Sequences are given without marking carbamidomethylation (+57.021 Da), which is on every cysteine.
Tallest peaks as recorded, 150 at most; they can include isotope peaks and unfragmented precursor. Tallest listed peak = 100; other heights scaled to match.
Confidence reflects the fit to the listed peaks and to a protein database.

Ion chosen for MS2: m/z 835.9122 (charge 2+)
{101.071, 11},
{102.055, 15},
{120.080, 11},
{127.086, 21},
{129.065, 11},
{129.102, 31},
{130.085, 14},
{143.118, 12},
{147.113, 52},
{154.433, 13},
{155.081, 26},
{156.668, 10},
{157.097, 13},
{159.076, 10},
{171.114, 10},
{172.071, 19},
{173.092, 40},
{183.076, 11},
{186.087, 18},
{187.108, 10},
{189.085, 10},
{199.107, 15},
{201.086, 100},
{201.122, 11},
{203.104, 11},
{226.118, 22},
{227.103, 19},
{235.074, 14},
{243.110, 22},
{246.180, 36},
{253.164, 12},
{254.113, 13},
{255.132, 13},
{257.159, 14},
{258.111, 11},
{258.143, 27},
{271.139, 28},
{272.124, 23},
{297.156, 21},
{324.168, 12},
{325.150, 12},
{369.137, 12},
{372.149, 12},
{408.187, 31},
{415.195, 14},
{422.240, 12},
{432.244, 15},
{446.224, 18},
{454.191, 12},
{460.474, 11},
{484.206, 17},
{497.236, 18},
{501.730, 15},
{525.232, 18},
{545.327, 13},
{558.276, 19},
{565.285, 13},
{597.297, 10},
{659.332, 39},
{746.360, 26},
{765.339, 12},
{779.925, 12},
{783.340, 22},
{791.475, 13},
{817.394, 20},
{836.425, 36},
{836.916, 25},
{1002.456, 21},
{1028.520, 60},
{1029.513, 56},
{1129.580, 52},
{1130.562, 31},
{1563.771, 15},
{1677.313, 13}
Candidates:
* AEANGVTPEEQIADVK - 99%
Molecular formula: C70H115N19O28
Theoretical neutral mass: 1669.8159 Da
Mass error: -3.6 ppm
Intensity explained: 42%
Cleavages seen: 8 of 15
Residues the ladder does not order: A1-E2, N4-V6, P8-Q11, A13-D14
Peak annotations: y1+ = 147.113, y2+ = 246.180, y4+ = 432.244, y5+ = 545.327, y9+ = 1028.520, y10+ = 1129.580, y10++ = 565.285, b2+ = 201.086, b3+ = 272.124, y1-H2O+ = 129.102, y1-NH3+ = 130.085, b2-H2O+ = 183.076, b3-H2O+ = 254.113, b4-NH3+ = 369.137, b6-NH3+ = 525.232, a2+ = 173.092, ANG internal = 243.110, GVT internal = 258.143, NGV internal = 271.139, EANG internal = 372.149, PEEQ internal = 484.206, Imm-Q = 101.071, Imm-E = 102.055

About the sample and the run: Digestion enzyme: trypsin. Instrument: Q Exactive, HCD.